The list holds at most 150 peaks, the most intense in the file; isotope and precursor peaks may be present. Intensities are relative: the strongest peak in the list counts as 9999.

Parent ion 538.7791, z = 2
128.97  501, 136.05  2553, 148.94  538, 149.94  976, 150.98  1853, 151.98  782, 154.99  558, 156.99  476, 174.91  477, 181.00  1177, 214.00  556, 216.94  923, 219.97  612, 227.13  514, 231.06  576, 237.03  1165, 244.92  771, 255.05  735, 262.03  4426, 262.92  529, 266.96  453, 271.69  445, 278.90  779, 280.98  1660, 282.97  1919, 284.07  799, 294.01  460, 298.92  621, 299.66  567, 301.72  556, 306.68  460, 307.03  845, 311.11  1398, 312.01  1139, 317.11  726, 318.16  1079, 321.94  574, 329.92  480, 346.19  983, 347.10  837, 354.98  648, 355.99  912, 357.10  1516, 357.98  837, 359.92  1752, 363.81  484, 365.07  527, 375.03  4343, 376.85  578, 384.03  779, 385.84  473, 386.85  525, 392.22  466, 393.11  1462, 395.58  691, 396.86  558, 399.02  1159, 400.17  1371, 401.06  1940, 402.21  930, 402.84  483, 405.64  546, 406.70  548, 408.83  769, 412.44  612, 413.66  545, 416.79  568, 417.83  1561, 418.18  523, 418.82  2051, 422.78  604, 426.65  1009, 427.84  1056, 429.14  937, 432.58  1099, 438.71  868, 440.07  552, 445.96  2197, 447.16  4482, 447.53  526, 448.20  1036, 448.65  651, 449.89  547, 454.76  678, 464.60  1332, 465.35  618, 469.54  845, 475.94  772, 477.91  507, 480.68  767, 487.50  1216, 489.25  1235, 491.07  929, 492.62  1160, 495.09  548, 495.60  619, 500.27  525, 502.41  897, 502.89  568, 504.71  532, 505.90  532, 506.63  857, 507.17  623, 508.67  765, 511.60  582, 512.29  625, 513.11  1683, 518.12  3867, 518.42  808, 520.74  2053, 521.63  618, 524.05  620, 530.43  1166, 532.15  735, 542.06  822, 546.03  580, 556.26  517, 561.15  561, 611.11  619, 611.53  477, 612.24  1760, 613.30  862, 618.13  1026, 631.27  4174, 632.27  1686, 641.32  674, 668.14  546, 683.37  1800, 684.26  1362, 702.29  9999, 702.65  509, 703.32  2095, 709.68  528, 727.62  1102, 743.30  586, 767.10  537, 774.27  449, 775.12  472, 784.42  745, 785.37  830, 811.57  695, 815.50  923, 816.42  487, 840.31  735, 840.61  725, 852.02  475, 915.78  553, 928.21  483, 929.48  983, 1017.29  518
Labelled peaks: y5 447.16, y6 +A 518.12, y7 +I 631.27, y8 +A 702.29, y9 +I 815.50, y10 +N 929.48, b2 +M(ox)N 262.03, b3 +I 375.03, y1-H2O 156.99, y2-H2O 214.00, b2-NH3 244.92, b3-H2O 357.10, b6-H2O 612.24, a4 418.18, b4-NH3 or y5-H2O 429.14, y7 13C 632.27, y9 13C 816.42
Suggested sequence: M(ox)NIAIAGASGR
Conf.: 0.99
Molecular formula: C43H77N15O15S
Monoisotopic mass: 1075.5444 Da
Mass error: -0.7 ppm
Share of listed intensity explained: 27%
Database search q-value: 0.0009
Source protein: 4-hydroxy-tetrahydrodipicolinate reductase (dapB, Q0K705)
Residues: 1-11
Taxon: Cupriavidus necator
Neutral mass: 1075.544 Da

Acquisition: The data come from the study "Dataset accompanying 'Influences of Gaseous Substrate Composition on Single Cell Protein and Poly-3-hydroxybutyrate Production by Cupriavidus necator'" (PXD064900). The sample comes from Cupriavidus necator H16. The peptides result from digestion with trypsin. The instrument in this experiment was Orbitrap Fusion Lumos. Expect fragment mass errors of up to 0.5 m/z.